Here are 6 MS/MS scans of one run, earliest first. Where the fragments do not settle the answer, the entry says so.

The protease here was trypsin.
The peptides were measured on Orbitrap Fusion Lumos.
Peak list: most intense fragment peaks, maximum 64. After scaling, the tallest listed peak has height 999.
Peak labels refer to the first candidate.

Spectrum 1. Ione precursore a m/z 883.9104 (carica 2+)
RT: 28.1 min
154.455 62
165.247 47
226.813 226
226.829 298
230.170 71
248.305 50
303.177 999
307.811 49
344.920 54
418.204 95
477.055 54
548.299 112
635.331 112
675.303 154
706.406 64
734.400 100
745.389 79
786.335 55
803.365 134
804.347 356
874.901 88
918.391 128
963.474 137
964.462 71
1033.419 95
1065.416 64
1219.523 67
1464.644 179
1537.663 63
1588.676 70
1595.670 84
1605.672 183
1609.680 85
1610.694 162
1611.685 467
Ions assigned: 303.177 y2 +QR, 418.204 y3 +D, 675.303 y6 +GAE, 803.365 y7 +Q, 918.391 y8 +D, 1033.419 y9 +N[+0.9840], 1219.523 y11 +SV, 548.299 b3 +[+304.2071]-GGE, 635.331 b4 +S, 734.400 b5 +V, 964.462 b7 +N[+0.9840]D, 1464.644 b12, 786.335 y7-NH3, 706.406 a5, 874.901 prec-H2O^2
Possible sequences:
1) [+304.2071]-GGESVN[+0.9840]DQGAEDQR (good)
Theoretical neutral mass: 1765.8039 Da; Error: +1.3 ppm; Share of listed intensity explained: 48%; Measured neutral mass: 1765.806 Da

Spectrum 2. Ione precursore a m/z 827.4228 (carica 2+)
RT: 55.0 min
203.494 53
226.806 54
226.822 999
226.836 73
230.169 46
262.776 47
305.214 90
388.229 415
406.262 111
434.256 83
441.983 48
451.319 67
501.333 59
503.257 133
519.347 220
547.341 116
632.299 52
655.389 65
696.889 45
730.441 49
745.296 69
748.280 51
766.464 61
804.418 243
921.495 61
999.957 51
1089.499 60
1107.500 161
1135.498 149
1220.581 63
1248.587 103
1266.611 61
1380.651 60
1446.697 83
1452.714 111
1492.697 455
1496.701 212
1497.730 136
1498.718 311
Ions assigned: none made
Possible sequences: unknown
Measured neutral mass: 1652.831 Da

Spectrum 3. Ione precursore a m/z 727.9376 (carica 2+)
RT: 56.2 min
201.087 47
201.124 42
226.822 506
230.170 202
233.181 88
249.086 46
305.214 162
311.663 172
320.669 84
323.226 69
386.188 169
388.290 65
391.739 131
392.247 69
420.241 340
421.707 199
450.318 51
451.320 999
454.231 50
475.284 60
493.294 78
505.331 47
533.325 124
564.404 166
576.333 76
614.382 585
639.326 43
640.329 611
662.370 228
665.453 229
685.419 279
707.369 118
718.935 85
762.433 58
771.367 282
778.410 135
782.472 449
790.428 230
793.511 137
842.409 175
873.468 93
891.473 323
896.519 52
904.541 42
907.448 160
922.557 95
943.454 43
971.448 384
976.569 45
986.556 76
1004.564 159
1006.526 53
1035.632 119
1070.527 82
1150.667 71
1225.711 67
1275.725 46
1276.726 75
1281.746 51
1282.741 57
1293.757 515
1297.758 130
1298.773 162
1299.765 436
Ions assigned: 451.320 y1 +K[+304.2071], 564.404 y2 +I, 665.453 y3 +T, 793.511 y4 +Q, 922.557 y5 +Q[+0.9840], 1035.632 y6 +I, 420.241 b1 +[+304.2071]-D, 533.325 b2 +I, 662.370 b3 +Q[+0.9840], 790.428 b4 +Q, 891.473 b5 +T, 1004.564 b6 +I, 904.541 y5-H2O, 873.468 b5-H2O, 986.556 b6-H2O, 392.247 a1, 505.331 a2, 762.433 a4, 976.569 a6, 718.935 prec-H2O^2, 305.214 cleaved tag
Possible sequences:
1) [+304.2071]-DIQ[+0.9840]QTIK[+304.2071] (firm)
Theoretical neutral mass: 1453.8637 Da; Error: -2.1 ppm; Share of listed intensity explained: 35%; Measured neutral mass: 1453.861 Da

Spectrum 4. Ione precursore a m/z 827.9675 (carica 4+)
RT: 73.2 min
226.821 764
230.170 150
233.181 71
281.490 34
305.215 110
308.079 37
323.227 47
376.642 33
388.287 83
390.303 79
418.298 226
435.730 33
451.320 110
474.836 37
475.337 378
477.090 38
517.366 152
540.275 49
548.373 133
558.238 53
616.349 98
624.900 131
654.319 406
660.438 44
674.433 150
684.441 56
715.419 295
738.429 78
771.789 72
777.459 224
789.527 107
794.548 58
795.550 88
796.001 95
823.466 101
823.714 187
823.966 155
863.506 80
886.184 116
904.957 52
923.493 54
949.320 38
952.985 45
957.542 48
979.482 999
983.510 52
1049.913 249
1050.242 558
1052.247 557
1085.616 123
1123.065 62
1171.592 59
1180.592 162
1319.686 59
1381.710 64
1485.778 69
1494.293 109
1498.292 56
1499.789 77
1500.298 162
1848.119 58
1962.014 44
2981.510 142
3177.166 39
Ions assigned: 540.275 y4, 654.319 y5 +N, 979.482 y8 +PLD, 952.985 y14^2, 1180.592 y18^2, 418.298 b1 +[+304.2071]-L, 517.366 b2 +V, 475.337 b3^2 +K[+304.2071], 624.900 b5^2 +PW[+15.9949], 674.433 b6^2 +V, 863.506 b10^2, 777.459 b13^3 +GK[+304.2071]D, 957.542 b18^3, 1123.065 y17-H2O^2, 1171.592 y18-H2O^2, 390.303 a1, 823.466 prec-H2O^4, 823.714 prec-NH3^4, 305.215 cleaved tag, 823.966 prec-NH3^4 M+1
Possible sequences:
1) [+304.2071]-LVK[+304.2071]PW[+15.9949]VGGYTGK[+304.2071]DPLDNTYTR (fair)
2) [+304.2071]-LVK[+304.2071]P[+15.9949]WVGGYTGK[+304.2071]DPLDNTYTR (speculative)
Measured neutral mass: 3307.841 Da

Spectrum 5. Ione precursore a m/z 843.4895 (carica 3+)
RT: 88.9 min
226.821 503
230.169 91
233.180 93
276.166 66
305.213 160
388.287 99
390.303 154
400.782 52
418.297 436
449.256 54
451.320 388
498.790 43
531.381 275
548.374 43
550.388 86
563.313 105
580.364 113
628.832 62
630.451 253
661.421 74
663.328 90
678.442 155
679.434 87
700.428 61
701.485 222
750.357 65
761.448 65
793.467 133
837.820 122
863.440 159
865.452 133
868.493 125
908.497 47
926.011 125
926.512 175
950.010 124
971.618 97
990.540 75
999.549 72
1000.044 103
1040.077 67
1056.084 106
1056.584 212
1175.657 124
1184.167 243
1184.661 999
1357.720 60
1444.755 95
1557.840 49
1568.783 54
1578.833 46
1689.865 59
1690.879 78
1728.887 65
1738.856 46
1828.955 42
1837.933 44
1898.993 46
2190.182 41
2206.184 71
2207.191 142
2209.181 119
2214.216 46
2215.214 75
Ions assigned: 451.320 y1 +K[+304.2071], 550.388 y2 +V, 678.442 y3 +Q, 793.467 y4 +D, 1357.720 y10, 1444.755 y11 +S, 1557.840 y12 +I, 1728.887 y14 +GN, 1898.993 y16 +AV, 950.010 y16^2, 999.549 y17^2 +V, 1056.084 y18^2 +L, 418.297 b1 +[+304.2071]-I, 531.381 b2 +L, 630.451 b3 +V, 701.485 b4 +A, 971.618 b7 +VGN, 661.421 y3-NH3, 990.540 y17-H2O^2, 390.303 a1, 837.820 prec-NH3^3, 305.213 cleaved tag, 1000.044 y17^2 M+1, 1056.584 y18^2 M+1
Possible sequences:
1) [+304.2071]-ILVAVGNISGIASVDDQVK[+304.2071] with a sodium ion in place of a proton (+21.982 Da) (unlocalised) (good)
Measured neutral mass: 2527.447 Da

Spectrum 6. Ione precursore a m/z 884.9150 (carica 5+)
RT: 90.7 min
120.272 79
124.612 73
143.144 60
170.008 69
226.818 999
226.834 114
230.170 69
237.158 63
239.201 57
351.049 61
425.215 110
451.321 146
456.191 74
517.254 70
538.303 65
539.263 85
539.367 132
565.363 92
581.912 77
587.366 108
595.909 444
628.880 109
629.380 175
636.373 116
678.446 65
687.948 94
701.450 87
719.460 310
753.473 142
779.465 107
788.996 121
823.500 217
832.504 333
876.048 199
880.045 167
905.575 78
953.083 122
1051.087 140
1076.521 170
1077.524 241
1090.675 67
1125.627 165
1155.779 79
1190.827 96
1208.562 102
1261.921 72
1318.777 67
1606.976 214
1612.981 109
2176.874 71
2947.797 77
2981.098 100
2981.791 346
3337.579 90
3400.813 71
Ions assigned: 451.321 y1 +K[+304.2071], 1125.627 y7, 779.465 y8^2 +K[+304.2071], 1051.087 y13^2, 539.367 b4^2, 1190.827 b5 +I, 595.909 b5^2, 687.948 b7^2 +PS, 753.473 b8^2 +M, 788.996 b9^2 +A, 832.504 b10^2 +S, 953.083 b12^2 +IQ, 636.373 y3-NH3, 823.500 b10-H2O^2, 880.045 b11-H2O^2
Possible sequences:
1) [+304.2071]-K[+304.2071]LNLIPSMASIQTTLVNNEVSK[+304.2071]PLFDMAK[+304.2071] isolated at M+1 (good)
Theoretical neutral mass: 4418.5427 Da; Share of listed intensity explained: 33%; Measured neutral mass: 4419.539 Da (M+1 peak)